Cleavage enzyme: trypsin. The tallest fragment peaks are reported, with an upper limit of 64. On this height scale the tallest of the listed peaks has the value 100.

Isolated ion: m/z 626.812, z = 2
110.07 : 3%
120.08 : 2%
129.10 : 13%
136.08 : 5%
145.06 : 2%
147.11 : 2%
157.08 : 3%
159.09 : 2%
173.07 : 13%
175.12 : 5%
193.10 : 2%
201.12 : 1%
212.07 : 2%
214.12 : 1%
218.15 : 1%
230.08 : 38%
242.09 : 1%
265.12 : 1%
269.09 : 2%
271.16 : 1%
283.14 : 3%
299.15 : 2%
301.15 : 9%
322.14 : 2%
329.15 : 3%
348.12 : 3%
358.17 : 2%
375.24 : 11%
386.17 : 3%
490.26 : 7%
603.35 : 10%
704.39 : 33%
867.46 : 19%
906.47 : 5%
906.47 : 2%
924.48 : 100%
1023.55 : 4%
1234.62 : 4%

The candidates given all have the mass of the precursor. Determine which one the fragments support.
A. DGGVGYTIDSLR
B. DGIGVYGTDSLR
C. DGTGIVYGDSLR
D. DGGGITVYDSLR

A: DGGVGYTIDSLR.

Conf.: 99%
Identified fragments:
ion	m/z
y1	175.12
y3	375.24
y4	490.26
y5	603.35
y6	704.39
y7	867.46
y8	924.48
y9	1023.55
b3	230.08
b4	329.15
b5	386.17
y8-H2O	906.47
b3-H2O	212.07
a2	145.06
a4	301.15
internal-SL	201.12
internal-GGV	214.12
internal-YT	265.12
internal-GYT	322.14
imm. Y	136.08